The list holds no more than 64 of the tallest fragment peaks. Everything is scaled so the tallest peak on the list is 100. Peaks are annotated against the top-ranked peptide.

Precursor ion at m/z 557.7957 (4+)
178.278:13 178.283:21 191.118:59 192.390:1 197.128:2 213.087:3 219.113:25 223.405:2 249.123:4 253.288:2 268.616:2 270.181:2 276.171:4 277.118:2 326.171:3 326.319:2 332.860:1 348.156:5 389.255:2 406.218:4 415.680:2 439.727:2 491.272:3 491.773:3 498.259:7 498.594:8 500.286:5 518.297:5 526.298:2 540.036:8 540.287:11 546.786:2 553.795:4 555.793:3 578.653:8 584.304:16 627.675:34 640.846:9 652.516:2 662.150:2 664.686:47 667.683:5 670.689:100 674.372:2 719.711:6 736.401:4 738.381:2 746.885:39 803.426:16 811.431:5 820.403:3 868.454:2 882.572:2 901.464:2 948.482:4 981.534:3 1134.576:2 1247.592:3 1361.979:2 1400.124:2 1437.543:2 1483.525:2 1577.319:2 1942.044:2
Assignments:
  191.118 a(2)
  213.087 PD internal
  219.113 b(2)
  249.123 FE-CO internal
  276.171 FK internal
  277.118 FE internal
  326.171 LPD internal
  348.156 b(3)
  389.255 FKL internal
  406.218 y(7)^2+
  491.272 y(9)^2+
  491.773 y(9)^2+ iso1
  498.259 y(14)^3+
  498.594 y(14)^3+ iso1
  518.297 EFKL internal
  540.036 y(19)^4+
  540.287 y(19)^4+ iso1
  546.786 y(10)-H2O^2+
  555.793 y(10)^2+
  578.653 y(16)^3+
  584.304 y(11)^2+
  627.675 y(17)^3+
  640.846 y(12)^2+
  670.689 y(18)^3+
  674.372 y(6)
  719.711 y(19)^3+
  736.401 b(6)
  746.885 y(14)^2+
  803.426 y(15)^2+
  811.431 y(7)
  948.482 b(8)
  981.534 y(9)
Putative peptide: AFEFKLPDIGEGIHEGEIVK
Probability: 99%
Elemental formula: C103H158N24O31 | Mass error: +0.5 ppm | Share of listed intensity explained: 74% | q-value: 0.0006 | Species: Bacillus subtilis | Observed mass: 2227.154 Da | Order not fixed by the main ion series: P7-D8, G12-I13, E15-K20

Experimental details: Source organism: Bacillus subtilis subsp. subtilis str. 168. Sample details: strain: 168; material: cells, soluble proteome; treatment: in-cell crosslinking with DSSO; extract: crosslinked peptides enriched by cation exchange and size exclusion chromatography. Digest: trypsin. These spectra were measured on Orbitrap Fusion Lumos.